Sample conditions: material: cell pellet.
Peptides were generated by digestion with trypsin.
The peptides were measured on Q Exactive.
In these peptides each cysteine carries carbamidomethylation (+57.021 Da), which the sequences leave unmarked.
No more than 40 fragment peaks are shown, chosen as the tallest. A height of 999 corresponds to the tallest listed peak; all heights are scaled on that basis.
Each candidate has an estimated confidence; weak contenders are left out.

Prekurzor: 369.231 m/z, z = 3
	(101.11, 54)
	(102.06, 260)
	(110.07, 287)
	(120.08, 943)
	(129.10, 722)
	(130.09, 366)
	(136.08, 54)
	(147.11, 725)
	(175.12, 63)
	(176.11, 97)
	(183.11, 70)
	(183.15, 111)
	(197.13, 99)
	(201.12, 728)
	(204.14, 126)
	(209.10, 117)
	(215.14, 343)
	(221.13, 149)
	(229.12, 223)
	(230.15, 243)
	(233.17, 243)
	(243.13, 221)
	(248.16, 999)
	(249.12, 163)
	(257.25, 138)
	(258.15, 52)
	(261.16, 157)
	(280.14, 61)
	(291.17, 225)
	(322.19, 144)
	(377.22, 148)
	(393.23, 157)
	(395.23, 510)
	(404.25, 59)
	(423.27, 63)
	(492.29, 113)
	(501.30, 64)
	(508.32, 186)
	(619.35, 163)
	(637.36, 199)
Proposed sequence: IAHAVLPISGK (confidence 99%)
PTMs: none | Chemical formula: C51H88N14O13 | Share of listed intensity explained: 32% | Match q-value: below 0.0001 | Order taken from the database: I1-H3
Assigned peaks:
	(101.11, 54) imm(K)
	(102.06, 260) none
	(110.07, 287) imm(H)
	(120.08, 943) none
	(129.10, 722) y1-H2O
	(130.09, 366) y1-NH3
	(136.08, 54) none
	(147.11, 725) y1
	(175.12, 63) none
	(176.11, 97) none
	(183.11, 70) none
	(183.15, 111) none
	(197.13, 99) none
	(201.12, 728) none
	(204.14, 126) y2
	(209.10, 117) none
	(215.14, 343) none
	(221.13, 149) none
	(229.12, 223) none
	(230.15, 243) none
	(233.17, 243) none
	(243.13, 221) none
	(248.16, 999) none
	(249.12, 163) none
	(257.25, 138) none
	(258.15, 52) int(ISG)
	(261.16, 157) none
	(280.14, 61) int(AHA)
	(291.17, 225) y3
	(322.19, 144) b3
	(377.22, 148) none
	(393.23, 157) b4
	(395.23, 510) none
	(404.25, 59) y4
	(423.27, 63) none
	(492.29, 113) b5
	(501.30, 64) y5
	(508.32, 186) none
	(619.35, 163) none
	(637.36, 199) none